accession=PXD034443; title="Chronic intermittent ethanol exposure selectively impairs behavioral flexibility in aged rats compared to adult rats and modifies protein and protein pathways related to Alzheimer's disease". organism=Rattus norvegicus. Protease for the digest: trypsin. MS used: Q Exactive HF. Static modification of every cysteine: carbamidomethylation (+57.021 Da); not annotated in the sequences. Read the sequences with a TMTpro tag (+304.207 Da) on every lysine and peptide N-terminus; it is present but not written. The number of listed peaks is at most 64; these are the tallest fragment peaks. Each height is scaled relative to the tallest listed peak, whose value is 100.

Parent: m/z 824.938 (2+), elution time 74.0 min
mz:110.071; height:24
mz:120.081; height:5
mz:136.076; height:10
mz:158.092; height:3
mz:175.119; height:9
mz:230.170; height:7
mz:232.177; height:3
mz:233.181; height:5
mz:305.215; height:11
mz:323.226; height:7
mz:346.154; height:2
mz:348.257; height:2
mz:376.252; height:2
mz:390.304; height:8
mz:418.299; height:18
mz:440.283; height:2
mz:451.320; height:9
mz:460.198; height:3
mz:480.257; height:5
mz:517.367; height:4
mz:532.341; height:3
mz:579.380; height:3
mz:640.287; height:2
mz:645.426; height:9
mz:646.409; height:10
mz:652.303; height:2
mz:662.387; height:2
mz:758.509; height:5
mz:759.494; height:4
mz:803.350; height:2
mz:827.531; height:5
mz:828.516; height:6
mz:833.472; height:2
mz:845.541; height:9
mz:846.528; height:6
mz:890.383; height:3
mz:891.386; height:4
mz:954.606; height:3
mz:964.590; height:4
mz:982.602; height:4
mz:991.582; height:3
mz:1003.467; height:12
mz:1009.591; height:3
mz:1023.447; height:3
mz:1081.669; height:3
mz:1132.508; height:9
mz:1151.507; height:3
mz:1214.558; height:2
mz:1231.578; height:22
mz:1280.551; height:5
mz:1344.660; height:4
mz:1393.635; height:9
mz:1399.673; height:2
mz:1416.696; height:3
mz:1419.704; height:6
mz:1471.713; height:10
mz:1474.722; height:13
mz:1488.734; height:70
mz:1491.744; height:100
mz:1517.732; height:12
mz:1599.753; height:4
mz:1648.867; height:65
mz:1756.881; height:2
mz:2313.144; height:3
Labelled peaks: y1 +R = 175.119, y5 = 640.287, y6 +Y = 803.350, y7 +S = 890.383, y8 +I = 1003.467, y9 +E = 1132.508, y10 +V = 1231.578, b1 +I = 418.299, b2 +V = 517.367, b3 +E = 646.409, b4 +I = 759.494, b5 +S = 846.528, b6 +Y = 1009.591, y1-NH3 = 158.092, y3-NH3 = 346.154, y4-NH3 = 460.198, y10-NH3 = 1214.558, b5-H2O = 828.516, b6-H2O = 991.582, a1 = 390.304, prec = 1648.867, Y immonium = 136.076, intact tag = 305.215
Putative peptide: IVEISYYNMGR 99%
Molecular formula: C68[13C]7H118N16[15N]2O21S
Theoretical neutral mass: 1647.8615 Da
Share of listed intensity explained: 36%
Cleavages seen: 7 of 10
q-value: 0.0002
Precursor neutral mass: 1647.861 Da
Order taken from the database: Y7-G10